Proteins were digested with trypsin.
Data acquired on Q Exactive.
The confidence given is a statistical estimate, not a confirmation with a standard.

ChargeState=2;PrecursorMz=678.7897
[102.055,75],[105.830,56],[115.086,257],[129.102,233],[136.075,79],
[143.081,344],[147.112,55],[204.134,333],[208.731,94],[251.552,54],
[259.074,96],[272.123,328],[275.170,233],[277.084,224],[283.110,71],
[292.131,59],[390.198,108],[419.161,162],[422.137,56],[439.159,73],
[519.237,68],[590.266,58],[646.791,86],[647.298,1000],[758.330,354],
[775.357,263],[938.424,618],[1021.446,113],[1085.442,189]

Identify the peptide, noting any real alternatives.
AAEM(ox)YQGAEDAGK
Certainty: very high

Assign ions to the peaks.
102.055 imm. E; 115.086 a2; 129.102 y1-H2O; 136.075 imm. Y; 143.081 b2; 147.112 y1; 204.134 y2; 259.074 internal EM(ox)-H2O; 272.123 b3; 275.170 y3; 277.084 internal EM(ox); 292.131 internal YQ; 390.198 y4; 419.161 b4; 519.237 y5; 646.791 precursor-CH4SO^2; 647.298 y7; 758.330 y8-NH3; 775.357 y8; 938.424 y9; 1085.442 y10